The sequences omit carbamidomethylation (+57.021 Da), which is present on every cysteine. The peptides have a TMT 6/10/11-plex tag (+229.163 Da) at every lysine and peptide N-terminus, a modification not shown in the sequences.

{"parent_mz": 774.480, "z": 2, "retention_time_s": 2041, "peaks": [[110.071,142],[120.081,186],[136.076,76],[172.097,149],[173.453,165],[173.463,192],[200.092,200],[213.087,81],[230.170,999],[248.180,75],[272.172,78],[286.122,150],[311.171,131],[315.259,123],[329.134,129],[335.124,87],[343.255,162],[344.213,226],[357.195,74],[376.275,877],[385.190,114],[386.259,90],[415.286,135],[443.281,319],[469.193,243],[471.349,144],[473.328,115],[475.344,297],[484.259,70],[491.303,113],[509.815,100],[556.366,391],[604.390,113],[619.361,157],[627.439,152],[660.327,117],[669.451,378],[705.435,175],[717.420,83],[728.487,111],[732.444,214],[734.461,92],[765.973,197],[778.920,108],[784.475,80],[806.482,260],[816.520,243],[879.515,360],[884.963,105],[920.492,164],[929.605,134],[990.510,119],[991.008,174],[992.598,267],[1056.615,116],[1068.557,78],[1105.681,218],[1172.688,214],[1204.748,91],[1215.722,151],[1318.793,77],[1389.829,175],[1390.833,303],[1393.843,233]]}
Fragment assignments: 376.275 y1 +K; 491.303 y2 +D; 619.361 y3 +Q; 732.444 y4 +L; 879.515 y5 +F; 992.598 y6 +L; 1105.681 y7 +L; 1204.748 y8 +V; 344.213 b1 +N; 443.281 b2 +V; 556.366 b3 +L; 669.451 b4 +L; 816.520 b5 +F; 929.605 b6 +L; 1172.688 b8 +QD; 415.286 a2; 765.973 prec-NH3++; 120.081 immonium F; 230.170 intact tag
Likeliest peptide: NVLLFLQDK (prob. 0.99)
Modifications: only the fixed ones; Chemical formula: C67[13C]8H124N14[15N]2O18; Monoisotopic mass: 1546.9489 Da; Explained intensity: 48%; Cleavages seen: 8 of 8; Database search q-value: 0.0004; Measured neutral mass: 1546.945 Da

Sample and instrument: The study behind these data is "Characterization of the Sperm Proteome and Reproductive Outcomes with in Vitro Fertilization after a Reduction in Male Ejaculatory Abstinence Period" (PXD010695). Taxon: Homo sapiens. Conditions of this sample: material: sperm from semen; clinical group: normal. Digestion enzyme: trypsin. Spectra from Orbitrap Fusion, fragmentation method HCD.